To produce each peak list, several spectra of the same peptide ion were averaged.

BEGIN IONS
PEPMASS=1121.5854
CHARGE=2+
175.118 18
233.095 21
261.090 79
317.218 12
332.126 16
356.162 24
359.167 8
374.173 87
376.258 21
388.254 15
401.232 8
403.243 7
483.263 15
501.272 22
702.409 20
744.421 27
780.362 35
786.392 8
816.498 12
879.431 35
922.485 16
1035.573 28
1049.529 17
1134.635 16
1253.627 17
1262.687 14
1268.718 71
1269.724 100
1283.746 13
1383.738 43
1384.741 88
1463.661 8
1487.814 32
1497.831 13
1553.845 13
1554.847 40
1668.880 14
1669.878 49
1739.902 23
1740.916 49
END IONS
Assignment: EMLI[Oxidation]ADGIDPNELLNSLAAVK
Chance of being right: 0.99
Lower-ranked matches: none
Elemental formula: C97H164N24O34S; Calculated monoisotopic mass: 2241.1562 Da; Share of listed intensity explained: 45%; Cleavages seen: 10 of 20; Protein: DNA-binding protein H-NS (hns, P0ACF8); Residues: 63-83; Order not shown by the fragments: E1-M2, G7-I8, P10-L14, N15-L17, A19-K21
Fragment annotation: 317.218 [y3], 388.254 [y4], 702.409 [y7], 1268.718 [y12], 1383.738 [y13], 1553.845 [y15], 1668.880 [y16], 1739.902 [y17], 261.090 [b2], 374.173 [b3], 356.162 [b3-H2O], 233.095 [a2], 1269.724 [y12 13C]

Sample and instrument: The sample is from Escherichia coli. These are HCD spectra.